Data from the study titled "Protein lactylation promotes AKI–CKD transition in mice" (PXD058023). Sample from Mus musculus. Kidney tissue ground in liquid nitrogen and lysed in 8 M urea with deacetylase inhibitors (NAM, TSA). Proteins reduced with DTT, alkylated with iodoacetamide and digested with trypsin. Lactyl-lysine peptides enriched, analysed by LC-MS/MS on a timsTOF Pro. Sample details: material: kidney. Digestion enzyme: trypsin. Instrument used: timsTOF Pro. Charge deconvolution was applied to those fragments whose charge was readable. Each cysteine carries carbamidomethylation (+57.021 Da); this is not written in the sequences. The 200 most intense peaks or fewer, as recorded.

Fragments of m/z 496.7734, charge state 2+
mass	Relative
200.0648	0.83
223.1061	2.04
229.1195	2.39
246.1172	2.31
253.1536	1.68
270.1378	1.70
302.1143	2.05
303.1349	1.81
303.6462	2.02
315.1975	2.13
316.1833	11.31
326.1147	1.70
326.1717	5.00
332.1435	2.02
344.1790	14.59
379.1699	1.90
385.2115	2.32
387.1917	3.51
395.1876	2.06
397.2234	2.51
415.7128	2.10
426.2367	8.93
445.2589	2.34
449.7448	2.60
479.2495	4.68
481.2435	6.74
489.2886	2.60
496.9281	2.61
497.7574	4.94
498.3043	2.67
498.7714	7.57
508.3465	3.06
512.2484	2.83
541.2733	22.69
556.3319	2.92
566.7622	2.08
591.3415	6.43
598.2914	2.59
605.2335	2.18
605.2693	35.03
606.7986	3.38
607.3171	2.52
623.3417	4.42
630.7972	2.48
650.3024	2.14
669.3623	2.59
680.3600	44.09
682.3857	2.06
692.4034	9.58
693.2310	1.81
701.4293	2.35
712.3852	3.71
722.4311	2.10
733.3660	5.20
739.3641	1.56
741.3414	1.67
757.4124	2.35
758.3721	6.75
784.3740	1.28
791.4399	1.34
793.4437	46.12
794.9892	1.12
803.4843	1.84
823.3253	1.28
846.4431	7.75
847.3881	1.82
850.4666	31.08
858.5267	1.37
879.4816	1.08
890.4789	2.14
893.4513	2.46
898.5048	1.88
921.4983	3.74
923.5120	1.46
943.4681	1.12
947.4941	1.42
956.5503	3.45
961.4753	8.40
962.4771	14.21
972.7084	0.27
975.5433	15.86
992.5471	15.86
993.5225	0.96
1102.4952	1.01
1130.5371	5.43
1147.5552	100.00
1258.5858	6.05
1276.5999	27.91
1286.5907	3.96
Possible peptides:
1. AAGIGKDFK(hib) | 0.65
2. AAGIGK(hib)DFK | 0.25
The peaks do not settle the modification site.
Fragment matches, taking the likeliest candidate: y6 2+ at 397.2234; y4 at 623.3417; y5 at 680.3600; y6 at 793.4437; y7 at 850.4666; y8 at 921.4983